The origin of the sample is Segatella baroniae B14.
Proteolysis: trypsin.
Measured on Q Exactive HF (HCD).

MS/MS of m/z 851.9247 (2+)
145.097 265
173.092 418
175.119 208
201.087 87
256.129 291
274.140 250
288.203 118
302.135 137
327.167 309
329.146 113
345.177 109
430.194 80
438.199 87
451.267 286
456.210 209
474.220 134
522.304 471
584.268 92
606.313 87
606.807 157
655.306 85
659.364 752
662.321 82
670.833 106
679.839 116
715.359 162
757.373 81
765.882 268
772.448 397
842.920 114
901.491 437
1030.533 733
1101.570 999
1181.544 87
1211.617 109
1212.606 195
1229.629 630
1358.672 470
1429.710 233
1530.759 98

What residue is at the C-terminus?
R, that is, arginine.

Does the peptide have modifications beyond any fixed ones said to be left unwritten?
None to report.

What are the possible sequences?
TATAEQAEEIHAYIR (prob. 99%)

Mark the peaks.
175.119 (y_1); 288.203 (y_2); 451.267 (y_3); 522.304 (y_4); 659.364 (y_5); 772.448 (y_6); 901.491 (y_7); 1030.533 (y_8); 1101.570 (y_9); 1229.629 (y_10); 1358.672 (y_11); 679.839 (y_11++); 1429.710 (y_12); 715.359 (y_12++); 1530.759 (y_13); 765.882 (y_13++); 173.092 (b_2); 274.140 (b_3); 345.177 (b_4); 474.220 (b_5); 1181.544 (b_11); 1211.617 (y_10-H2O); 1212.606 (y_10-NH3); 606.313 (y_10-H2O++); 606.807 (y_10-NH3++); 670.833 (y_11-H2O++); 757.373 (y_13-NH3++); 256.129 (b_3-H2O); 327.167 (b_4-H2O); 456.210 (b_5-H2O); 584.268 (b_6-H2O); 655.306 (b_7-H2O); 145.097 (a_2); 842.920 (p-H2O++); 201.087 (int. AE); 302.135 (int. TAE); 329.146 (int. AEQ); 430.194 (int. TAEQ)

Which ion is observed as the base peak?
m/z 1101.570 is assigned as y_9, that is, the last 9 residues (AEEIHAYIR), charge 1+.